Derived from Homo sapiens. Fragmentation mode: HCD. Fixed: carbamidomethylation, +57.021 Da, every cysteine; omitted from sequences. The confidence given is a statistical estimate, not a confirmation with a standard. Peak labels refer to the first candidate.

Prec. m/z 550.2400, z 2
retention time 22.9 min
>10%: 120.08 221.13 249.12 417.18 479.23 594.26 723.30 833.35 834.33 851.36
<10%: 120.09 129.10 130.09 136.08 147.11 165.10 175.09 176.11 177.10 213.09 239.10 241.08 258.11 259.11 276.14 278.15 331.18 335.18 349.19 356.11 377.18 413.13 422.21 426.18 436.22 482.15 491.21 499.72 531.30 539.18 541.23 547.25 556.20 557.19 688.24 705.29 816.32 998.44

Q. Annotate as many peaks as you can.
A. {"147.11": "y1", "278.15": "y2", "335.18": "y3", "422.21": "y4", "479.23": "y5", "594.26": "y6", "723.30": "y7", "851.36": "y8", "426.18": "y8^2", "499.72": "y9^2", "249.12": "b2", "377.18": "b3", "129.10": "y1-18", "130.09": "y1-17", "705.29": "y7-18", "833.35": "y8-18", "834.33": "y8-17", "417.18": "y8-18^2", "491.21": "y9-17^2", "221.13": "a2", "349.19": "a3", "541.23": "precursor-18^2", "258.11": "internal QE", "276.14": "internal FQ", "120.08": "imm(F)"}

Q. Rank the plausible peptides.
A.
#1 TFQEDGSGMK	firm

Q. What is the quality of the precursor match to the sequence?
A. Theoretical m/z = 550.2399, thus error = +0.2 ppm.

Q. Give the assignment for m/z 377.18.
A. The ion b3 gives the peak at m/z 377.18; it corresponds to the first 3 residues (TFQ), charge 1+.

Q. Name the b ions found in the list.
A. b2 and b3.